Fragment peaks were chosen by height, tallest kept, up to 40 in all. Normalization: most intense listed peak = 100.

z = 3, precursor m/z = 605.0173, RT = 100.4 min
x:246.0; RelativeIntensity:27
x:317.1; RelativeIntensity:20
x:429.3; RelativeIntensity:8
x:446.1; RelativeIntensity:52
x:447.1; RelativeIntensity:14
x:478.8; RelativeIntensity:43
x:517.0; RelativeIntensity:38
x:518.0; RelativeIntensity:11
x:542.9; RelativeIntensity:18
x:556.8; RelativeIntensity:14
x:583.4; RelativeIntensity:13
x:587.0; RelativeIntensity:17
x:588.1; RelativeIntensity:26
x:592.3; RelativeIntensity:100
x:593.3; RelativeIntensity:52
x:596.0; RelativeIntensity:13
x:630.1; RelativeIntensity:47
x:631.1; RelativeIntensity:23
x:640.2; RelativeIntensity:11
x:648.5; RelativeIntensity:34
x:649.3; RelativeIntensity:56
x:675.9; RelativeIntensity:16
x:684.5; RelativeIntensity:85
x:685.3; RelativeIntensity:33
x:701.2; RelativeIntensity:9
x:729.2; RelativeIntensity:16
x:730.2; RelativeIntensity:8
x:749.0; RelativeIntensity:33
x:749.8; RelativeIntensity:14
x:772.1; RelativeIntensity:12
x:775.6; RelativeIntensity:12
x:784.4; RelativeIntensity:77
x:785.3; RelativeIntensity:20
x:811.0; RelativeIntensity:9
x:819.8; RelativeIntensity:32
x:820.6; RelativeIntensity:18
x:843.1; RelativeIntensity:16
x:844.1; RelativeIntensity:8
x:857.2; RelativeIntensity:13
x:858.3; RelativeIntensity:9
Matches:
1. QAQFLLAAIQVIAEAAR [near certain]
Monoisotopic mass: 1812.0258 Da
Error: +2.4 ppm
Share of listed intensity explained: 77%
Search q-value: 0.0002
Observed mass: 1812.030 Da
Identified fragments: 246.0 is y2 +AR, 317.1 is y3 +A, 446.1 is y4 +E, 517.0 is y5 +A, 630.1 is y6 +I, 729.2 is y7 +V, 857.2 is y8 +Q, 429.3 is y8++, 556.8 is y11++ +AAI, 588.1 is b5, 701.2 is b6 +L, 772.1 is b7 +A, 478.8 is b9++ +AI, 542.9 is b10++ +Q, 592.3 is b11++ +V, 649.3 is b12++ +I, 684.5 is b13++ +A, 749.0 is b14++ +E, 784.4 is b15++ +A, 819.8 is b16++ +A, 583.4 is b11-H2O++, 811.0 is b16-H2O++, 843.1 is y16++ or b8, 447.1 is y4 13C, 518.0 is y5 13C, 631.1 is y6 13C, 730.2 is y7 13C, 858.3 is y8 13C

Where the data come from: Proteolysis was carried out with trypsin. The technique used to fragment the peptides was CID. Low-resolution MS/MS; allow 0.5 m/z on fragment masses.